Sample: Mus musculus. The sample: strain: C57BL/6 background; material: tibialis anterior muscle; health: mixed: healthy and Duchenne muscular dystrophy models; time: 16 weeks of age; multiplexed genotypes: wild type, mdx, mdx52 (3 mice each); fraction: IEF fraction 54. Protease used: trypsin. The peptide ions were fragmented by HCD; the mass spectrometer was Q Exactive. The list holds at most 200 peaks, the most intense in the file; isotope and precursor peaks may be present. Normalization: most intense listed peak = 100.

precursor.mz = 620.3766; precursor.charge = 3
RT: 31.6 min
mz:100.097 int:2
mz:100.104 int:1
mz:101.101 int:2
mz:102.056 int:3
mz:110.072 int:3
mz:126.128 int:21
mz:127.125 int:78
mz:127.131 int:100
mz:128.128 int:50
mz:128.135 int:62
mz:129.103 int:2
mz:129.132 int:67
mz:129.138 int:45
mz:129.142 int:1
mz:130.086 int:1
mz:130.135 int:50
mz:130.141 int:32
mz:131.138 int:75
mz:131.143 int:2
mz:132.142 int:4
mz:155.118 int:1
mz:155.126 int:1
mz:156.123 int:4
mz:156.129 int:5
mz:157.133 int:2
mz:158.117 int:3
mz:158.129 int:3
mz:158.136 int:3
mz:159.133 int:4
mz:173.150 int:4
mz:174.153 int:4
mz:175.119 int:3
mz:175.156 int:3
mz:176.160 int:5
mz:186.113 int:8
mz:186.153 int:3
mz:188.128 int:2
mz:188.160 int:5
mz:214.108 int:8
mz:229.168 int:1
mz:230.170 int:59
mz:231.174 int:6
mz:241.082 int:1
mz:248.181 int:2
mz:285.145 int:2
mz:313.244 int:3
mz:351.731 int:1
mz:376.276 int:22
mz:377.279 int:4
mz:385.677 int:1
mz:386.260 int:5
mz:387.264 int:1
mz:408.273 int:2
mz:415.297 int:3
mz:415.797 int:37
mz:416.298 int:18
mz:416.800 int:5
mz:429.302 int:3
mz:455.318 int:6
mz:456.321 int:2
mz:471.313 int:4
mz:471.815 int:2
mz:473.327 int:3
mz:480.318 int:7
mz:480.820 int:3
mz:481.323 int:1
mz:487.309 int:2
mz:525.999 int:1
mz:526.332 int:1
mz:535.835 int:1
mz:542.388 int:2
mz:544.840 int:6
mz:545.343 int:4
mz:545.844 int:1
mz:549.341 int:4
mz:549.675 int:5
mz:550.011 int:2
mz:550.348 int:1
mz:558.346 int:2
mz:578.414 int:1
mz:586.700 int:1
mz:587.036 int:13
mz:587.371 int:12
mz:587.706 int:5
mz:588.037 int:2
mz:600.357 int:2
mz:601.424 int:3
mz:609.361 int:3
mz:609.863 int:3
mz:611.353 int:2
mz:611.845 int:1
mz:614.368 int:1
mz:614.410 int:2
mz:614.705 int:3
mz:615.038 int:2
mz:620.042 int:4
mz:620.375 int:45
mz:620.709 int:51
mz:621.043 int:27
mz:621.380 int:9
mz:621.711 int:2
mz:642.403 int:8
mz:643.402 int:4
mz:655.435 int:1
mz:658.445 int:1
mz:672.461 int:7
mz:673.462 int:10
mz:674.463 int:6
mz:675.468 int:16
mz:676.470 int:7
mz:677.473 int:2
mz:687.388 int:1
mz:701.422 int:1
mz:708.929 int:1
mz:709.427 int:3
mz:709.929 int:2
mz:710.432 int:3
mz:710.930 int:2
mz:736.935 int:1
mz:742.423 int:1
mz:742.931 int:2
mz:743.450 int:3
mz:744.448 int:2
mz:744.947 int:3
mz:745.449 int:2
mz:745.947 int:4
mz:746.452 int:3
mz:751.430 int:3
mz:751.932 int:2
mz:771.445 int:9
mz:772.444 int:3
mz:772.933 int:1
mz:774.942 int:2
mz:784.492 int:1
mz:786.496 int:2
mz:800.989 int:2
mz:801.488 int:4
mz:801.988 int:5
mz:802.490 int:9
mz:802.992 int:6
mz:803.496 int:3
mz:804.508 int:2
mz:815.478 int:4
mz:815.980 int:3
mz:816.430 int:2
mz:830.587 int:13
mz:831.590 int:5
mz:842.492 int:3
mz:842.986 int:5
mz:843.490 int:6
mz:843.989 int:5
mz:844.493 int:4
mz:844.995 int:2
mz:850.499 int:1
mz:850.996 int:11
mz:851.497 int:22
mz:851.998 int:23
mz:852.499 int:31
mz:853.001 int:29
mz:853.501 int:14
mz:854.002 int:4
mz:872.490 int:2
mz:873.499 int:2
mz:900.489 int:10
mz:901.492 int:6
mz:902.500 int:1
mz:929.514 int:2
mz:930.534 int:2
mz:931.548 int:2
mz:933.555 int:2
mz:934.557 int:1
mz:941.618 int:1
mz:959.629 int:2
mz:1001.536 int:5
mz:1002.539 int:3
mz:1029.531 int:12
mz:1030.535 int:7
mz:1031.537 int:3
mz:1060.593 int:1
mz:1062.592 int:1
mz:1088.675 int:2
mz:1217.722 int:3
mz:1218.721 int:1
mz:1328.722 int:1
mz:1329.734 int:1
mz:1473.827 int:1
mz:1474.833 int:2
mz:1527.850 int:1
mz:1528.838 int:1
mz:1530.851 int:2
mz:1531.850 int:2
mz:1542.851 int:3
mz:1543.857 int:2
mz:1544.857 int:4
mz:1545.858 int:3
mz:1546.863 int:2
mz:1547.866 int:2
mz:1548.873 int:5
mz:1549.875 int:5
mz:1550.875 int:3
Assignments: 376.276 y1; 830.587 y3; 415.797 y3++; 959.629 y4; 480.318 y4++; 1088.675 y5; 544.840 y5++; 1217.722 y6; 609.361 y6++; 642.403 b3; 771.445 b4; 900.489 b5; 1029.531 b6; 742.423 b8++; 941.618 y4-H2O; 471.313 y4-H2O++; 535.835 y5-H2O++; 600.357 y6-H2O++; 614.410 a3; 743.450 a4; 872.490 a5; 1001.536 a6; 614.368 p-H2O+++; 614.705 p-NH3+++; 620.375 p+++; 102.056 immonium E; 230.170 intact tag; 126.128 tag reporter; 127.125 tag reporter; 127.131 tag reporter; 128.128 tag reporter; 128.135 tag reporter; 129.132 tag reporter; 129.138 tag reporter; 129.142 tag reporter; 130.135 tag reporter; 130.141 tag reporter; 131.138 tag reporter; 131.143 tag reporter; 132.142 tag reporter 13C; 231.174 intact tag 13C; 377.279 y1 13C; 416.298 y3++ 13C; 416.800 y3++ 13C2; 471.815 y4-H2O++ 13C; 480.820 y4++ 13C; 481.323 y4++ 13C2; 545.343 y5++ 13C; 545.844 y5++ 13C2; 609.863 y6++ 13C; 615.038 p-NH3+++ 13C; 620.709 p+++ 13C; 621.043 p+++ 13C2; 621.380 p+++ 13C3; 643.402 b3 13C; 744.448 a4 13C; 772.444 b4 13C; 831.590 y3 13C; 873.499 a5 13C; 901.492 b5 13C; 902.500 b5 13C2; 1002.539 a6 13C; 1030.535 b6 13C; 1031.537 b6 13C2; 1218.721 y6 13C
Match: (+229.16)-LAK(+100.02)EEEPK(+229.16)K(+229.16)
Confidence: 0.90
Alternative assignments: n/a
Modifications: a TMT 6/10/11-plex tag on the N-terminus, succinylation on K3, a TMT 6/10/11-plex tag on K8 and a TMT 6/10/11-plex tag on K9
Molecular formula: C75[13C]12H146N15[15N]3O25
Explained intensity: 66%
Bond coverage: 5 of 8
Taxon: Mus musculus
Measured neutral mass: 1858.108 Da
Residues the ladder does not order: L1-K3, P7-K8